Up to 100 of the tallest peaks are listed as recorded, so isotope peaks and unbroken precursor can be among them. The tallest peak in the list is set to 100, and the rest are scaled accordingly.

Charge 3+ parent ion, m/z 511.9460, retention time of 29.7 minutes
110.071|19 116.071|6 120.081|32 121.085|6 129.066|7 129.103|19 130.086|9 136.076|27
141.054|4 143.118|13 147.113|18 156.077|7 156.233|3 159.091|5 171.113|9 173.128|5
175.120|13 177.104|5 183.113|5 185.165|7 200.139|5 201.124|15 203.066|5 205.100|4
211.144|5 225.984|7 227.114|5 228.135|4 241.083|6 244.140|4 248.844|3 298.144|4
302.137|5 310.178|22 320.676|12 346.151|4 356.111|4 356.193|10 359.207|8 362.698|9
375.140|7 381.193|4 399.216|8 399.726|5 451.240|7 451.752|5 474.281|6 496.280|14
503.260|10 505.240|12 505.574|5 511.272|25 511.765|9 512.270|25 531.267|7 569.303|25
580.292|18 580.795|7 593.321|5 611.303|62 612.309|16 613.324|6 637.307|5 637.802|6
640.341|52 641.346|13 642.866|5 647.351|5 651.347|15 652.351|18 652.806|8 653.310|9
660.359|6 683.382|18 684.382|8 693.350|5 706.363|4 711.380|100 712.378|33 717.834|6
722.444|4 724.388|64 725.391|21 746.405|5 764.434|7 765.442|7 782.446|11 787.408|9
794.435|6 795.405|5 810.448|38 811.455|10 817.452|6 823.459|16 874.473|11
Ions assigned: 129.103 -> y1-H2O; 130.086 -> y1-NH3; 136.076 -> Imm-Y; 143.118 -> internal-AV-CO; 147.113 -> y1; 171.113 -> internal-AV; 203.066 -> internal-DS; 211.144 -> internal-PL; 227.114 -> b2-NH3; 244.140 -> b2; 302.137 -> internal-DSV; 310.178 -> y2; 320.676 -> b6++; 356.193 -> b7++; 362.698 -> y6++; 496.280 -> y4; 569.303 -> b5; 611.303 -> y5; 612.309 -> y5 iso1; 640.341 -> b6; 641.346 -> b6 iso1; 683.382 -> a7; 684.382 -> a7 iso1; 711.380 -> b7; 712.378 -> b7 iso1; 724.388 -> y6; 725.391 -> y6 iso1; 810.448 -> b8; 811.455 -> b8 iso1; 823.459 -> y7
Proposed peptide: SRPLDAAVLDSVYK, 99%
Chemical formula: C68H112N18O22; Precursor mass error: -2.4 ppm; Bond coverage: 9 of 13; Observed mass: 1532.816 Da; Order taken from the database: S1-R2, P3-D5, S11-V12

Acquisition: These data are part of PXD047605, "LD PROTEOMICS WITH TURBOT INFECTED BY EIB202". Sampled organism(s): Scophthalmus maximus. Recorded for this sample: material: liver lipid droplets; time: 48 hours post-injection; treatment: PBS injection (control). Digest: trypsin. Instrument: Q Exactive HF, HCD.